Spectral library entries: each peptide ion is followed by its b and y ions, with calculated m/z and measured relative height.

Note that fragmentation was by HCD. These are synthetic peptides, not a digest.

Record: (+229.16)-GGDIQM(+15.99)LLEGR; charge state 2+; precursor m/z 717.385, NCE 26
175.1190 ... 190 y1+
232.1404 ... 619 y2+
287.1917 ... 60 b1+
344.2131 ... 30 b2+
361.1830 ... 60 y3+
459.2401 ... 999 b3+
474.2671 ... 40 y4+
488.2682 ... 40 y8++
572.3242 ... 120 b4+
587.3511 ... 40 y5+
700.3827 ... 190 b5+
847.4181 ... 130 b6+
862.4451 ... 40 y7+
960.5022 ... 180 b7+
975.5292 ... 420 y8+
1073.5863 ... 140 b8+
1202.6288 ... 360 b9+
1259.6503 ... 80 b10+

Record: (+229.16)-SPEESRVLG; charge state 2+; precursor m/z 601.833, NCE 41
189.1234 ... 180 y2+
288.1918 ... 30 y3+
317.2022 ... 829 b1+
414.2550 ... 20 b2+
443.7351 ... 60 y8++
444.2929 ... 50 y4+
458.2403 ... 739 b6++
507.7745 ... 110 b7++
531.3250 ... 999 y5+
543.2976 ... 689 b3+
660.3675 ... 370 y6+
672.3402 ... 869 b4+
759.3722 ... 230 b5+
789.4101 ... 120 y7+
886.4629 ... 899 y8+
1014.5417 ... 30 b7+

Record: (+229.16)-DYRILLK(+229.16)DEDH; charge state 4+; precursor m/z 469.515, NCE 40
156.0768 ... 999 y1+
271.1037 ... 170 y2+
332.6844 ... 150 b3++
345.1971 ... 979 b1+
389.2265 ... 30 b4++
400.1463 ... 40 y3+
436.7192 ... 30 y5++
445.7685 ... 50 b5++
454.2954 ... 30 b7+++
492.6377 ... 400 b8+++
493.2612 ... 30 y6++
502.3105 ... 20 b6++
508.2605 ... 80 b2+
510.9541 ... 160 y10+++
515.1732 ... 30 y4+
535.6519 ... 90 b9+++
549.8033 ... 30 y7++
573.9943 ... 280 b10+++
606.3453 ... 20 y8++
664.3616 ... 10 b3+
1003.6138 ... 10 b6+

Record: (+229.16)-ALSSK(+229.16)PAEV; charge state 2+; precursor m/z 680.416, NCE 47
118.0863 ... 20 y1+
247.1288 ... 20 y2+
301.2073 ... 999 b1+
414.2914 ... 440 b2+
415.2187 ... 100 y4+
473.3103 ... 200 b5++
501.3234 ... 420 b3+
557.3552 ... 40 b7++
588.3555 ... 230 b4+
621.8765 ... 20 b8++
772.4766 ... 100 y5+
946.5406 ... 30 y7+
1059.6248 ... 30 y8+

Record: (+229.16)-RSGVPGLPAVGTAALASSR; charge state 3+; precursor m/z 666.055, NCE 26
175.1190 ... 71 y1+
315.2003 ... 24 b4++
349.1830 ... 48 y3+
363.7266 ... 24 b5++
392.2374 ... 238 b6++
420.2201 ... 119 y4+
448.7794 ... 547 b7++
497.3058 ... 309 b8++
532.8243 ... 690 b9++
550.8066 ... 262 y12++
582.3585 ... 309 b10++
604.3413 ... 262 y6+
610.8693 ... 166 b11++
629.3932 ... 119 b4+
661.3931 ... 119 b12++
675.3784 ... 238 y7+
696.9117 ... 71 b13++
732.4302 ... 119 b14++
776.4261 ... 238 y8+
783.4675 ... 262 b6+
788.9722 ... 24 b15++
833.4476 ... 999 y9+
896.5515 ... 595 b7+
932.5160 ... 428 y10+
1003.5531 ... 262 y11+
1064.6414 ... 119 b9+
1100.6058 ... 476 y12+

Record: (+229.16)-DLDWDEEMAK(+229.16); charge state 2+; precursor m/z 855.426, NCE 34
345.1971 ... 490 b1+
376.2757 ... 370 y1+
447.3128 ... 250 y2+
458.2812 ... 170 b2+
573.3082 ... 999 b3+
578.3533 ... 250 y3+
707.3959 ... 150 y4+
759.3875 ... 110 b4+
836.4385 ... 360 y5+
874.4144 ... 420 b5+
951.4655 ... 140 y6+
1003.4570 ... 130 b6+
1132.4996 ... 150 b7+
1137.5448 ... 280 y7+
1252.5718 ... 70 y8+
1263.5400 ... 70 b8+
1334.5771 ... 60 b9+
1365.6558 ... 40 y9+

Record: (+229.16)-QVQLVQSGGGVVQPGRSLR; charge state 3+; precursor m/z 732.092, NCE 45
175.1190 ... 440 y1+
288.2030 ... 40 y2+
343.2088 ... 50 y6++
358.2288 ... 659 b1+
375.2350 ... 70 y3+
457.2972 ... 509 b2+
563.3280 ... 10 y11++
585.3558 ... 999 b3+
635.3547 ... 20 y13++
685.4104 ... 90 y6+
698.4398 ... 529 b4+
797.5082 ... 180 b5+
813.4689 ... 20 y7+
912.5374 ... 30 y8+
925.5668 ... 50 b6+
1010.5787 ... 20 b18++
1012.5989 ... 20 b7+
1126.6418 ... 20 b9+
1182.6702 ... 30 y12+
1183.6632 ... 60 b10+
1269.7021 ... 20 y13+

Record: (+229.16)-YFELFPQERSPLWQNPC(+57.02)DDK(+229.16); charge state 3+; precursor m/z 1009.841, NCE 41
376.2757 ... 999 y1+
393.2336 ... 719 b1+
432.2101 ... 40 y5++
491.3027 ... 450 y2+
540.3019 ... 340 b2+
606.3297 ... 140 y3+
669.3445 ... 989 b3+
720.3797 ... 40 b9++
766.3603 ... 100 y4+
782.4286 ... 569 b4+
863.4130 ... 430 y5+
868.9641 ... 50 b12++
929.4970 ... 370 b5+
977.4559 ... 90 y6+
1026.0331 ... 20 b14++
1026.5498 ... 30 b6+
1050.0126 ... 20 y15++
1105.5145 ... 40 y7+
1283.6510 ... 20 b8+
1291.5939 ... 30 y8+

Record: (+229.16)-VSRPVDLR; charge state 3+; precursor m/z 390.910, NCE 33
175.1190 ... 160 y1+
286.6895 ... 270 b3++
288.2030 ... 999 y2+
300.1792 ... 70 y5++
329.2386 ... 70 b1+
384.7501 ... 40 b5++
403.2299 ... 70 y3+
416.2707 ... 40 b2+
421.7458 ... 20 y7++
442.2636 ... 839 b6++
498.8056 ... 20 b7++
502.2984 ... 20 y4+
599.3511 ... 70 y5+

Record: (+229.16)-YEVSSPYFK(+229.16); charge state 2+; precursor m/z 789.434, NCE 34
376.2757 ... 759 y1+
393.2336 ... 390 b1+
522.2761 ... 999 b2+
621.3445 ... 460 b3+
686.4075 ... 100 y3+
708.3766 ... 440 b4+
783.4603 ... 929 y4+
795.4086 ... 549 b5+
870.4922 ... 390 y5+
957.5243 ... 490 y6+
1055.5247 ... 150 b7+
1056.5928 ... 280 y7+
1185.6353 ... 210 y8+
1202.5931 ... 150 b8+

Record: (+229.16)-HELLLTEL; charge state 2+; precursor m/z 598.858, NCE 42
132.1019 ... 120 y1+
261.1445 ... 20 y2+
361.7236 ... 120 b4++
362.1922 ... 10 y3+
367.2291 ... 280 b1+
496.2717 ... 849 b2+
609.3558 ... 999 b3+
722.4398 ... 509 b4+
835.5239 ... 70 b5+

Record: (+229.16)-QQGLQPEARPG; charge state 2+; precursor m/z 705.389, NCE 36
173.0921 ... 400 y2+
329.1932 ... 60 y3+
358.2288 ... 509 b1+
400.2303 ... 839 y4+
486.2874 ... 250 b2+
529.2729 ... 20 y5+
543.3088 ... 230 b3+
619.3462 ... 689 b9++
626.3256 ... 380 y6+
656.3929 ... 440 b4+
667.8726 ... 40 b10++
754.3842 ... 100 y7+
784.4515 ... 999 b5+
867.4683 ... 60 y8+
881.5042 ... 30 b6+
924.4897 ... 330 y9+
1010.5468 ... 430 b7+
1052.5483 ... 400 y10+
1081.5840 ... 110 b8+